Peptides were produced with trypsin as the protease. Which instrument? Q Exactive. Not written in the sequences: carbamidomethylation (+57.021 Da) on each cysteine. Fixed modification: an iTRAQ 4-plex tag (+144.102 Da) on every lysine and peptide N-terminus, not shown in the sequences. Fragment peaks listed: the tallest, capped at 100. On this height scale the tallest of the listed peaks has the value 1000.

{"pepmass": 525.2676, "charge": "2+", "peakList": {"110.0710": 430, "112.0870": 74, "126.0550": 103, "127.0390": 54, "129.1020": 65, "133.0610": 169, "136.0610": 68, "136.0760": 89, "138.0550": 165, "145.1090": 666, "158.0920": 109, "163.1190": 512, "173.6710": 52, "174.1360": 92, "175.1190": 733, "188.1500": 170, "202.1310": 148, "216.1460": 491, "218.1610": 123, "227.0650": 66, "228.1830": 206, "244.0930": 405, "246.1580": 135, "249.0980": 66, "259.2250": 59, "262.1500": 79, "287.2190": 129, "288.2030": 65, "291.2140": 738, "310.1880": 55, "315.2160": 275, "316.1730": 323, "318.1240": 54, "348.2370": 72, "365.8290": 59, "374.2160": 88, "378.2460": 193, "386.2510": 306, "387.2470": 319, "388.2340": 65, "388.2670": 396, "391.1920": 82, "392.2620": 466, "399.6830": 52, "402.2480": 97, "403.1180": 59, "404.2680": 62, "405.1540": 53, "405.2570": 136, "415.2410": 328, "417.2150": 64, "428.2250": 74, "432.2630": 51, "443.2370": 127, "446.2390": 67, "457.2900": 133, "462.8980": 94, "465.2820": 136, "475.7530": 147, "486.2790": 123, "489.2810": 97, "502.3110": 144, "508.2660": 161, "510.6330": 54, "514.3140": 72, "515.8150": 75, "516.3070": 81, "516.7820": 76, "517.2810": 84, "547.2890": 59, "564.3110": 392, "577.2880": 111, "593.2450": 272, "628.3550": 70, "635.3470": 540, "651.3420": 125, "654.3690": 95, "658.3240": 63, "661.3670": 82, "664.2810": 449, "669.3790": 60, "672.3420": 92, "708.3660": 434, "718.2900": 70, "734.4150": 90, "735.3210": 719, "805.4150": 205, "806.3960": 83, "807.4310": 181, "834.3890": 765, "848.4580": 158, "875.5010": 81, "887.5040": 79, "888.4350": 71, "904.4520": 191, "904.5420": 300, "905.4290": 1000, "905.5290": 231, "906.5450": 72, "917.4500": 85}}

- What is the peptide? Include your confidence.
  #1 AVAAGNSCR (very strong, 99%)

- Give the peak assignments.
  112.0870  immonium R-NH3
145.1090  intact tag
158.0920  y1-NH3
175.1190  y1
188.1500  a1
216.1460  b1
287.2190  a2
315.2160  b2
318.1240  y2-NH3
386.2510  b3
405.1540  y3-NH3
457.2900  b4
514.3140  b5
593.2450  y5
628.3550  b6
664.2810  y6
718.2900  y7-NH3
735.3210  y7
834.3890  y8

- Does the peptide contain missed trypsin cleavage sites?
  Zero.

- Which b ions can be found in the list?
  b1, b2, b3, b4, b5 and b6.